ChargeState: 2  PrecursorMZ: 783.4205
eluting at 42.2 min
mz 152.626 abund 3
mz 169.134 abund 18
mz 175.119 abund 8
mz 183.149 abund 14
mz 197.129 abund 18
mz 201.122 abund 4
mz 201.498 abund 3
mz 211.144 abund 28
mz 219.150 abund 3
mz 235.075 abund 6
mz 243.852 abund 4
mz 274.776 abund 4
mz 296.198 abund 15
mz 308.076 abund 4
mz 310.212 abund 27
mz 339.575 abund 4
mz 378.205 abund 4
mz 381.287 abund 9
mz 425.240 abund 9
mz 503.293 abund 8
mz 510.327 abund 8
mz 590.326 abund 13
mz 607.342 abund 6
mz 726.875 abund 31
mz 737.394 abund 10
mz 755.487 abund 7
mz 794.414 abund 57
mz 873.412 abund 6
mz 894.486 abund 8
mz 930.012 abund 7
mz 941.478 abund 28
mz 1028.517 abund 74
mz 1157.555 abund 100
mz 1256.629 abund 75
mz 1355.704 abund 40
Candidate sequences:
1. LPVVESFGFSSQLR - 99%
Chemical formula: C72H112N18O21; Calculated monoisotopic mass: 1564.8249 Da; Precursor error: +1.0 ppm; Intensity explained: 87%; Cleavages seen: 11 of 13; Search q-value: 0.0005; Source protein: Elongation factor 2 (LOS1, Q9ASR1); Position in protein: 773-786; Measured neutral mass: 1564.826 Da
Annotation: 1157.555 = y10, 1256.629 = y11, 1028.517 = y9, 794.414 = y7, 1355.704 = y12, 726.875 = y13 2+, 941.478 = y8, 211.144 = b2, 310.212 = b3, 169.134 = int(PV-CO), 197.129 = int(PV), 296.198 = int(PVV), 183.149 = a2, 590.326 = y5, 737.394 = y6, 425.240 = int(PVVE), 503.293 = y4, 175.119 = y1, 607.342 = b6-H2O

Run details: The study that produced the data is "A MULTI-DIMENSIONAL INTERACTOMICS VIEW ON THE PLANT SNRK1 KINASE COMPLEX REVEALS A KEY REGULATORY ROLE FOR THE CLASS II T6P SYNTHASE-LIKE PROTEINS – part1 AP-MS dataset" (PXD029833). The sample originates from Arabidopsis thaliana. Enzyme: trypsin.